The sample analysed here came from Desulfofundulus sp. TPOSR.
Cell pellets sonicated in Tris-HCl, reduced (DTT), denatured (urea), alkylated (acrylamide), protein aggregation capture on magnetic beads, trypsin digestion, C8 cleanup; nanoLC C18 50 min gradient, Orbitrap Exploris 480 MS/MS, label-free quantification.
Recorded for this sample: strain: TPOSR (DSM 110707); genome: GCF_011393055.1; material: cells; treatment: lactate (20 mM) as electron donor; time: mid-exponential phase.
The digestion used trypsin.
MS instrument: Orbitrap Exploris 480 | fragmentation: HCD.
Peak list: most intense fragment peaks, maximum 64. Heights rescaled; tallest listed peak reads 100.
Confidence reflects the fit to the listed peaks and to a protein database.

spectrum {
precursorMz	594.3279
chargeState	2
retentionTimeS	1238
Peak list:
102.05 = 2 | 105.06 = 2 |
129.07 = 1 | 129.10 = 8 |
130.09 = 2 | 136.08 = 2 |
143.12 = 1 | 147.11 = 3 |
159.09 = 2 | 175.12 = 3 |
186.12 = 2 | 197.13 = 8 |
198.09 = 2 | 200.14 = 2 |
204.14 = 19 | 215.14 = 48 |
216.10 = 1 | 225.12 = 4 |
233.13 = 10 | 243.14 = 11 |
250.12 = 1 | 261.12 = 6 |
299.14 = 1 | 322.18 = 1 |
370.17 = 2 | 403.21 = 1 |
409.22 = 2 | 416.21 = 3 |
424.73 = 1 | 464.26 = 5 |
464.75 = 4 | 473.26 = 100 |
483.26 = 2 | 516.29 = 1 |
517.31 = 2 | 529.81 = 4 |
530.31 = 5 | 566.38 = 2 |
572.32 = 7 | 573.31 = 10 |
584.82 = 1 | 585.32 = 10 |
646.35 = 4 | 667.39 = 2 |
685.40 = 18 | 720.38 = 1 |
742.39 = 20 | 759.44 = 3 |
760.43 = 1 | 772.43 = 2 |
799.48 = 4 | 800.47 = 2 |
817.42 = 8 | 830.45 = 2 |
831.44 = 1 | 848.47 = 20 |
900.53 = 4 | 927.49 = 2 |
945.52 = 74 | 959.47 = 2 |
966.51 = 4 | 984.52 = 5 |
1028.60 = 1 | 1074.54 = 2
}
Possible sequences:
1. EIPYLRPDGK (prob. 0.50)
2. ELPYLRPDGK (prob. 0.50)
I/L variants: identical fragment masses.
Peak assignments, assuming the first: a1 = 102.05; y1-H2O = 129.10; y1-NH3 = 130.09; immonium Y = 136.08; y1 = 147.11; y2-H2O = 186.12; y2 = 204.14; a2 = 215.14; b2-H2O = 225.12; internal PY-CO = 233.13; b2 = 243.14; internal PY = 261.12; b3-H2O = 322.18; y4 = 416.21; y7++ = 424.73; y8-H2O++ = 464.26; y8-NH3++ = 464.75; y8++ = 473.26; y9++ = 529.81; internal PYLR = 530.31; y5 = 572.32; p-H2O++ = 585.32; y6-H2O = 667.39; y6 = 685.40; internal PYLRPD = 742.39; b6 = 772.43; y7-H2O = 830.45; y7-NH3 = 831.44; y7 = 848.47; y8 = 945.52; b8-H2O = 966.51; b8 = 984.52
Probably co-isolated: ASGATIIGINNR, charge 2, m/z 593.83; its peaks: y1 = 175.12; b3 = 216.10; y3 = 403.21; y4 = 516.29; y5 = 573.31; y7 = 799.48; y8 = 900.53